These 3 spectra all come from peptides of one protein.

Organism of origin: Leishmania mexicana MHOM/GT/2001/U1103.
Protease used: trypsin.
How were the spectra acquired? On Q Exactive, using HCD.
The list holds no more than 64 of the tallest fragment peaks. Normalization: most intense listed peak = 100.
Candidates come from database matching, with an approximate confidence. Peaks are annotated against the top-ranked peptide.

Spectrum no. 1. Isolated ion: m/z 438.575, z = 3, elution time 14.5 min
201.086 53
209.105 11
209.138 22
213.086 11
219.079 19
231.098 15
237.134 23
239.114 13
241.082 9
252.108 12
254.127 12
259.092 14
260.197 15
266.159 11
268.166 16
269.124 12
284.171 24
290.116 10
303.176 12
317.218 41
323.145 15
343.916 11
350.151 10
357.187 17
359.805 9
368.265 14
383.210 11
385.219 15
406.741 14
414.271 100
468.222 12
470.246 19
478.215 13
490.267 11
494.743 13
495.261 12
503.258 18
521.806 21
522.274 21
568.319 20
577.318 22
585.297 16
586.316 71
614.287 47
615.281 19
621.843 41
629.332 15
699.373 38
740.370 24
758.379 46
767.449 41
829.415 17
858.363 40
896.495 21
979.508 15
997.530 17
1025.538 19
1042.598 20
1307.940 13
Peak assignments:
260.197	y2
317.218	y3
414.271	y4
1042.598	y9
521.806	y9^2
621.843	y11^2
577.318	y10-H2O^2
268.166	internal-PGL
Match: AAEETNRKPGLK
Reliability: 90%

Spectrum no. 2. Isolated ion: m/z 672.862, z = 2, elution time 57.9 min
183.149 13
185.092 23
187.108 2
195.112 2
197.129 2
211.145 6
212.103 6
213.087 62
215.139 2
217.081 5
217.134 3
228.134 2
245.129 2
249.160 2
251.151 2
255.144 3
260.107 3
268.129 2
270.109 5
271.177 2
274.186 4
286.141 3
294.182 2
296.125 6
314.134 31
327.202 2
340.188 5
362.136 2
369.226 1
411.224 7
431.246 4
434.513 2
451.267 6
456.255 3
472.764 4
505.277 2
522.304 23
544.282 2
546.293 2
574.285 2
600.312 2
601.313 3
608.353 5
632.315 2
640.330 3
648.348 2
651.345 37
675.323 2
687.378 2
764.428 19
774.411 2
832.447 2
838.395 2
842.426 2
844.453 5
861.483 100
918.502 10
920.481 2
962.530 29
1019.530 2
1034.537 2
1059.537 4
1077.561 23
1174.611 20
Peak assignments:
451.267	y3
522.304	y4
651.345	y5
764.428	y6
861.483	y7
431.246	y7^2
962.530	y8
1077.561	y9
1174.611	y10
271.177	y2-NH3
505.277	y4-NH3
844.453	y7-NH3
472.764	y8-H2O^2
183.149	internal-PI-CO
185.092	internal-PD-CO
197.129	internal-VP
211.145	internal-PI
213.087	internal-PD
217.081	internal-DT
296.125	internal-PDT-H2O
314.134	internal-PDT
340.188	internal-PIE
411.224	internal-PIEA
574.285	internal-PIEAY
Match: AVPDTPIEAYLR
Reliability: 99%

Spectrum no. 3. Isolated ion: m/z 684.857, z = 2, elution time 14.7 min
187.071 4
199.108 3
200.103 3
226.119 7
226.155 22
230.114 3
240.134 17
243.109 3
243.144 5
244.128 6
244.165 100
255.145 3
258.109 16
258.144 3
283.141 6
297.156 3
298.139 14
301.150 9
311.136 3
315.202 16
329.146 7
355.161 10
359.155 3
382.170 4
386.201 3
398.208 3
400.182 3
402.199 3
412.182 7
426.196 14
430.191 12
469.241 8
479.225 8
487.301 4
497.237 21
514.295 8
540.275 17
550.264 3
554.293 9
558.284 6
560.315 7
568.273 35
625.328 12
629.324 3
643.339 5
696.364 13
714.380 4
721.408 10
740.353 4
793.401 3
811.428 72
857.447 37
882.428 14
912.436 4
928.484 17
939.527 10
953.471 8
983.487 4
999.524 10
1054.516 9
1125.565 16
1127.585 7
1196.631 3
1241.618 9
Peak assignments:
244.165	y2
315.202	y3
514.295	y6
643.339	y7
714.380	y8
811.428	y9
939.527	y10
1196.631	y13
244.128	b3
301.150	b4
430.191	b5
558.284	b6
912.436	b10
983.487	b11
1054.516	b12
1125.565	b13
226.155	y2-H2O
625.328	y7-H2O
696.364	y8-H2O
554.293	y12-H2O^2
226.119	b3-H2O
283.141	b4-H2O
412.182	b5-H2O
540.275	b6-H2O
402.199	a5
187.071	internal-GE
200.103	internal-AAG
240.134	internal-AAP
258.109	internal-AGE
258.144	internal-EK
298.139	internal-PAE
329.146	internal-AAGE
355.161	internal-PAEG
386.201	internal-AGEK
426.196	internal-PAEGA
497.237	internal-PAEGAA
Match: TAAGEKPAEGAAAPK
Reliability: 99%

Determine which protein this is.
Uncharacterized protein (LMXM_36_5100, E9ATU4).

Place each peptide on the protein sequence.
TAAGEKPAEGAAAPK (471-485), AAEETNRKPGLK (624-635), AVPDTPIEAYLR (821-832).

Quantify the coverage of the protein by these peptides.
39 of its 984 residues (4%).